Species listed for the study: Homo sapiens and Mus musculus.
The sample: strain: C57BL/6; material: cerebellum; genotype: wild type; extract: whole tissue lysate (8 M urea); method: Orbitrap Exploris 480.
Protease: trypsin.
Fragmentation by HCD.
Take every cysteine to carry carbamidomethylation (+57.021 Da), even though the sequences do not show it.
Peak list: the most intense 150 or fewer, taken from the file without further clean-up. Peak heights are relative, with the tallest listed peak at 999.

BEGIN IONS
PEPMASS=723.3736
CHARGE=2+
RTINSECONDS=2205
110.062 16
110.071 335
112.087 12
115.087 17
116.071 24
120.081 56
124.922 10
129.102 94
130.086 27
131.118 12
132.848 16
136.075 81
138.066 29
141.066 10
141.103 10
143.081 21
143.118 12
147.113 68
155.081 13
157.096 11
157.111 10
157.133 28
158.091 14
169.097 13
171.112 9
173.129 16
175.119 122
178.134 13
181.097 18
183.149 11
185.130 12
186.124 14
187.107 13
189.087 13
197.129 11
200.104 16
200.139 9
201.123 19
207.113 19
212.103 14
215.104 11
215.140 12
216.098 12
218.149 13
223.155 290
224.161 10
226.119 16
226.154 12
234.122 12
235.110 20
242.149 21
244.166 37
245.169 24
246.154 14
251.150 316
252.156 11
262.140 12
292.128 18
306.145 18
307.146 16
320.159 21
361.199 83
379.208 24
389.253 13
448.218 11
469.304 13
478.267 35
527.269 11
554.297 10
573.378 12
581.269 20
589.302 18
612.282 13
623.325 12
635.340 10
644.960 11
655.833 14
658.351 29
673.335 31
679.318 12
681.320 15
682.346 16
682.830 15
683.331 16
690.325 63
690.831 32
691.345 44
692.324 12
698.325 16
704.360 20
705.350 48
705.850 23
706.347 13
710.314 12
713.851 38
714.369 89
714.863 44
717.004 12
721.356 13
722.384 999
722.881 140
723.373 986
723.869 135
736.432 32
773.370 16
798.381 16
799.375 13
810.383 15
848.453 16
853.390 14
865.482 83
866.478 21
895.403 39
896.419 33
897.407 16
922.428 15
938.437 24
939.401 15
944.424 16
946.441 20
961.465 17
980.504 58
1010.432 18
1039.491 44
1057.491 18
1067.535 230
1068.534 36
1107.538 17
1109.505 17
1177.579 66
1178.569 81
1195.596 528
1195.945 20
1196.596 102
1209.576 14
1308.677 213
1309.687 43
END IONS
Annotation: {"175.119": "y1", "389.253": "y3", "573.378": "y5", "736.432": "y6", "865.482": "y7", "980.504": "y8", "1067.535": "y9", "1195.596": "y10", "1308.677": "y11", "251.150": "b2", "379.208": "b3", "581.269": "b5", "710.314": "b6", "1057.491": "b9", "158.091": "y1-NH3", "848.453": "y7-NH3", "1177.579": "y10-H2O", "1178.569": "y10-NH3", "589.302": "y10-H2O++", "361.199": "b3-H2O", "1039.491": "b9-H2O", "223.155": "a2", "714.369": "prec-H2O++", "723.373": "prec++", "157.133": "internal-AL-CO", "185.130": "internal-AL", "197.129": "internal-LT-H2O", "207.113": "internal-YA-CO", "215.140": "internal-LT", "216.098": "internal-QS", "235.110": "internal-YA", "242.149": "internal-LQ", "110.071": "imm H", "112.087": "imm R-NH3", "136.075": "imm Y", "224.161": "a2 13C", "252.156": "b2 13C", "723.869": "prec++ 13C", "1068.534": "y9 13C", "1196.596": "y10 13C", "1309.687": "y11 13C"}
Proposed sequence: HLQSDEYALLTR
Probability: 0.99
Molecular formula: C63H100N18O21 | Mass error: +1.1 ppm | Backbone bonds with an ion: 9 of 11 | Source protein: Synaptic vesicle glycoprotein 2C (Sv2c, Q69ZS6) | Protein's organism: Mus musculus | Precursor neutral mass: 1444.733 Da